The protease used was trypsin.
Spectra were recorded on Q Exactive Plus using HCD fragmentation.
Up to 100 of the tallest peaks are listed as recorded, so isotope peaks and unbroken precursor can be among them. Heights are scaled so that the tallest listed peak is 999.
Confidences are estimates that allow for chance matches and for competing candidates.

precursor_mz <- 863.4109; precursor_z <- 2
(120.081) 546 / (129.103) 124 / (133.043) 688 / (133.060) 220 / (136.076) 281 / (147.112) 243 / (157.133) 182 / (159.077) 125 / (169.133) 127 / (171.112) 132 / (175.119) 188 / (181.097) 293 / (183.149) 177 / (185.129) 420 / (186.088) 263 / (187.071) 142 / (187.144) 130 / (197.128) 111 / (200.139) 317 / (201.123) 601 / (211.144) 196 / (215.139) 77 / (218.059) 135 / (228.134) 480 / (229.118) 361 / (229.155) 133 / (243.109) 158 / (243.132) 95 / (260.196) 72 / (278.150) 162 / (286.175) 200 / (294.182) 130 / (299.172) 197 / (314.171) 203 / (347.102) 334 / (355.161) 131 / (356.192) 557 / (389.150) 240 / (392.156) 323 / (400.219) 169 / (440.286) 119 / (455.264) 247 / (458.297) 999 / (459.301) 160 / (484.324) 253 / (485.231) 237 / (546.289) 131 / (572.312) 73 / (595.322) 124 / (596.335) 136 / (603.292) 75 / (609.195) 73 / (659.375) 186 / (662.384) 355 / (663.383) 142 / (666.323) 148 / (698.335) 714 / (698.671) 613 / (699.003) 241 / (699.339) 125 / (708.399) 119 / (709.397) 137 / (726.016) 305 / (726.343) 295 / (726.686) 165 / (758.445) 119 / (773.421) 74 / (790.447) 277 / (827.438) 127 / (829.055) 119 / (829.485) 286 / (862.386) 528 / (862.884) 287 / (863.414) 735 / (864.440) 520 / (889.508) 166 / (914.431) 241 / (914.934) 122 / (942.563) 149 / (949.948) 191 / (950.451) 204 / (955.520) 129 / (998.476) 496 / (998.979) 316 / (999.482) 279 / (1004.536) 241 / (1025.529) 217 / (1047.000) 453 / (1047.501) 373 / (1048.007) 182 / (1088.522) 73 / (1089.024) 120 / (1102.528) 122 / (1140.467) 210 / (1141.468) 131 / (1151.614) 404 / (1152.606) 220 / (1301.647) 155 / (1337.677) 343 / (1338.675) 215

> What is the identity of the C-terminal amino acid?
That is lysine (K).

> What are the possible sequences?
DLC[+57.0215]GEFDVQGFPTIK
How sure: almost certain
Alternative assignments: none close

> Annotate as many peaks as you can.
imm. F 120.081 | y1-H2O 129.103 | imm. C(cam) 133.043 | y1 147.112 | a2 201.123 | b2 229.118 | y2 260.196 | int(C[+57.0215]GE) 347.102 | b3 389.150 | y4-H2O 440.286 | y4 458.297 | y4+i 459.301 | y6 662.384 | y6+i 663.383 | y7-NH3 773.421 | y7 790.447 | precursor²⁺ 863.414 | y8 889.508 | y9 1004.536 | y10 1151.614 | y12 1337.677 | y12+i 1338.675

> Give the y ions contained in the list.
y1, y2, y4, y6, y7, y8, y9, y10 and y12.

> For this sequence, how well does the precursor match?
Since the calculated m/z is 863.4113, the error works out to -0.4 ppm.